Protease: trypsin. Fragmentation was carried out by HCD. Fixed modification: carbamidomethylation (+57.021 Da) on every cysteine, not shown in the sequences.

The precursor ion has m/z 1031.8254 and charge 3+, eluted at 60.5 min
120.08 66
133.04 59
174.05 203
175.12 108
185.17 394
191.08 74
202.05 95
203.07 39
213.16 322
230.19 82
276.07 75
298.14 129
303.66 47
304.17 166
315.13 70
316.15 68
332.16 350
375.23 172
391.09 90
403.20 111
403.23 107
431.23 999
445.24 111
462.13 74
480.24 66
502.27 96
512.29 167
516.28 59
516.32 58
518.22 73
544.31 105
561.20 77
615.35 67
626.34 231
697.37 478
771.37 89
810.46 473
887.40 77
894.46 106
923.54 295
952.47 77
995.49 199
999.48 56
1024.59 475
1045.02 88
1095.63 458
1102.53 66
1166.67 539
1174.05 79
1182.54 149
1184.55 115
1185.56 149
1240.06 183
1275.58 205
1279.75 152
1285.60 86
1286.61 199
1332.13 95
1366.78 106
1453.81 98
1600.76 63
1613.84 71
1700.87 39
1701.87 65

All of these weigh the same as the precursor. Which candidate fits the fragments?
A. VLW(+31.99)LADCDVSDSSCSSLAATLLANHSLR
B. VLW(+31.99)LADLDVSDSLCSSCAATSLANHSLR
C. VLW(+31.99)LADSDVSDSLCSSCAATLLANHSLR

A, VLW(+31.99)LADCDVSDSSCSSLAATLLANHSLR.

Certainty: high
Peak assignments: 431.23: b3 | 1166.67: y11 | 697.37: y6 | 1024.59: y9 | 810.46: y7 | 1095.63: y10 | 185.17: a2 | 332.16: int LW(+31.99) | 213.16: b2 | 923.54: y8 | 626.34: y5 | 1275.58: y24(2+) | 995.49: y19(2+) | 1240.06: y23(2+) | 375.23: y3 | 512.29: y4 | 304.17: int LW(+31.99)-28 | 1279.75: y12 | 1182.54: y22(2+) | 445.24: int LW(+31.99)L | 403.20: int W(+31.99)LA | 175.12: y1 | 403.23: a3 | 894.46: y17(2+) | 1366.78: y13 | 544.31: b4 | 1453.81: y14 | 1332.13: y25(2+) | 391.09: int DCD | 1045.02: y20(2+) | 276.07: int DC | 462.13: int ADCD | 518.22: int W(+31.99)LAD | 1613.84: y15 | 615.35: b5 | 1102.53: y21(2+) | 1701.87: y16 iso1 | 516.28: int LW(+31.99)LA | 133.04: imm(C(cam)) | 516.32: a4 | 1700.87: y16 | 203.07: int SD